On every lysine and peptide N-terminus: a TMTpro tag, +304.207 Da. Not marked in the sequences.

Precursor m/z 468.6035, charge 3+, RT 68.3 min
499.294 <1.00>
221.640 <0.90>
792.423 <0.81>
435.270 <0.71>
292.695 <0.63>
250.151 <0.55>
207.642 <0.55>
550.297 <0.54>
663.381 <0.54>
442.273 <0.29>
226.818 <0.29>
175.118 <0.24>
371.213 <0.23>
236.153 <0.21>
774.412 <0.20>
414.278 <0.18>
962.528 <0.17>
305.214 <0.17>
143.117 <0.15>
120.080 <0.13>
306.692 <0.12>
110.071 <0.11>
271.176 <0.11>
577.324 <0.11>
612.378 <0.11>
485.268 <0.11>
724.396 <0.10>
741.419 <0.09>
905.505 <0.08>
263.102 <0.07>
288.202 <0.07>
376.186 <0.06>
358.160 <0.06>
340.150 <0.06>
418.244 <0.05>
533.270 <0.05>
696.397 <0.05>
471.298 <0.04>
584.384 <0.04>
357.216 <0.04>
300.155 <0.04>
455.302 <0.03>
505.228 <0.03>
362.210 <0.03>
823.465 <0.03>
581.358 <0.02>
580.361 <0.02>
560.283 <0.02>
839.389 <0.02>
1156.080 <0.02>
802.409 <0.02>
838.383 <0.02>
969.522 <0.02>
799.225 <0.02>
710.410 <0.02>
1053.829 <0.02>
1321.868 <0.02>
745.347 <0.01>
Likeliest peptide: HGIEIDFIR
Assignment confidence: 0.99
PTMs: only the fixed ones
Calculated monoisotopic mass: 1402.7893 Da
Bonds covered: 8 of 8
Measured neutral mass: 1402.789 Da
Order not shown by the fragments: none
Fragment annotation: 175.118 (y1), 288.202 (y2), 435.270 (y3), 550.297 (y4), 663.381 (y5), 792.423 (y6), 905.505 (y7), 962.528 (y8), 442.273 (b1), 221.640 (b1++), 499.294 (b2), 250.151 (b2++), 612.378 (b3), 306.692 (b3++), 741.419 (b4), 371.213 (b4++), 969.522 (b6), 485.268 (b6++), 271.176 (y2-NH3), 418.244 (y3-NH3), 533.270 (y4-NH3), 774.412 (y6-H2O), 362.210 (b4-H2O++), 414.278 (a1), 471.298 (a2), 584.384 (a3), 263.102 (int(DF)), 300.155 (int(GIE)), 340.150 (int(EID-H2O)), 358.160 (int(EID)), 376.186 (int(IDF)), 505.228 (int(EIDF)), 110.071 (H immonium), 120.080 (F immonium), 305.214 (whole tag)

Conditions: Proteins were cut into peptides with trypsin. What were the spectra measured on? Orbitrap Fusion Lumos.